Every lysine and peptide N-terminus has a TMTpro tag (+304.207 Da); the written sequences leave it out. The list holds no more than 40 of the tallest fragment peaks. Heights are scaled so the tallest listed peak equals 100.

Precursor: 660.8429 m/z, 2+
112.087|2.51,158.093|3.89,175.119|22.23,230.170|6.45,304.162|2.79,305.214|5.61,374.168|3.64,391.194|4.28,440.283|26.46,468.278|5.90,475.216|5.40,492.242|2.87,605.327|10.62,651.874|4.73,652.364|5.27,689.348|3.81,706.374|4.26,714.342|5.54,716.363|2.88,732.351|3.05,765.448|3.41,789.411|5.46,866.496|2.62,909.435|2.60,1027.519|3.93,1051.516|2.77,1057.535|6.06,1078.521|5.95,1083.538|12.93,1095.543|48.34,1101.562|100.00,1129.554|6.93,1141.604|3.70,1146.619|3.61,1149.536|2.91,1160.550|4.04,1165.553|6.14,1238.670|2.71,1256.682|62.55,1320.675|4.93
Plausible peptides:
1. YM[Oxidation]TITSER - 0.99
Chemical formula: C50[13C]7H94N12[15N]2O19S; Error: -0.3 ppm; Protein: EGF-containing fibulin-like extracellular matrix protein 2 (EFEMP2, O95967); Organism: Homo sapiens; Observed mass: 1319.671 Da; Residues whose order the peaks leave open: none
Fragment assignments: 175.119 (y1 +R), 304.162 (y2 +E), 391.194 (y3 +S), 492.242 (y4 +T), 605.327 (y5 +I), 706.374 (y6 +T), 468.278 (b1 +Y), 716.363 (b3 +M[Oxidation]T), 158.093 (y1-NH3), 374.168 (y3-NH3), 475.216 (y4-NH3), 689.348 (y6-NH3), 789.411 (y7-CH4SO), 652.364 (b3-CH4SO), 765.448 (b4-CH4SO), 866.496 (b5-CH4SO), 440.283 (a1), 1320.675 (precursor), 112.087 (imm(R-NH3)), 305.214 (whole tag)

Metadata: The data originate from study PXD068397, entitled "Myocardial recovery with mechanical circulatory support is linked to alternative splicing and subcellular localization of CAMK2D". Species: Homo sapiens. The peptides result from digestion with trypsin. What were the spectra measured on? Q Exactive HF-X. Fragment m/z values are singly charged equivalents where a charge could be assigned, and as recorded otherwise.